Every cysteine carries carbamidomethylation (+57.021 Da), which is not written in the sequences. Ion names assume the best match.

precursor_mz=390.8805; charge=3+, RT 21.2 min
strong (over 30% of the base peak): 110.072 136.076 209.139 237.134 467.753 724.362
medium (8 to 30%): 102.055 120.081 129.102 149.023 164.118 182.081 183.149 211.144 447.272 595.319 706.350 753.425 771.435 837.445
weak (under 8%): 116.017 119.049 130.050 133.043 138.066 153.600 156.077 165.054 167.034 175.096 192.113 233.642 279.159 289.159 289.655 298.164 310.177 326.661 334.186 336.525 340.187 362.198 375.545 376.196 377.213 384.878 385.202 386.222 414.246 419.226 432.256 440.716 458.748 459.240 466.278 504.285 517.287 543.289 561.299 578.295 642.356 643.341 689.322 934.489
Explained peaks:
m/z 182.081: y_1
m/z 310.177: y_2
m/z 466.278: y_3
m/z 233.642: y_3^2
m/z 595.319: y_4
m/z 298.164: y_4^2
m/z 724.362: y_5
m/z 837.445: y_6
m/z 419.226: y_6^2
m/z 467.753: y_7^2
m/z 517.287: y_8^2
m/z 237.134: b_2
m/z 334.186: b_3
m/z 447.272: b_4
m/z 578.295: y_4-17
m/z 289.159: y_4-18^2
m/z 706.350: y_5-18
m/z 458.748: y_7-18^2
m/z 459.240: y_7-17^2
m/z 209.139: a_2
m/z 384.878: p-18^3
m/z 385.202: p-17^3
m/z 183.149: int(PL-28)
m/z 211.144: int(PL)
m/z 340.187: int(PLE)
m/z 414.246: int(ERK)
m/z 543.289: int(EERK)
m/z 753.425: int(PLEERK)
m/z 102.055: imm(E)
m/z 110.072: imm(H)
m/z 136.076: imm(Y)
Interpretation: HVPLEERKY (99%)
Modifications: none
Monoisotopic mass: 1169.6193 Da
Share of listed intensity explained: 76%
Cleavages seen: 8 of 8
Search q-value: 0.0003
Protein match: Vigilin (HDLBP, Q00341)
Position in protein: 81-89
Taxon: Homo sapiens
Observed mass: 1169.620 Da

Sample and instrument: The sample was sourced from Homo sapiens. Sample details: material: prefrontal cortex, sarkosyl-insoluble filament extract; clinical group: FTLD-TDP type C; extract: sarkosyl-insoluble, chymotrypsin digest; fraction: 1. Enzyme: chymotrypsin. Instrument = Q Exactive Plus; fragmentation = HCD.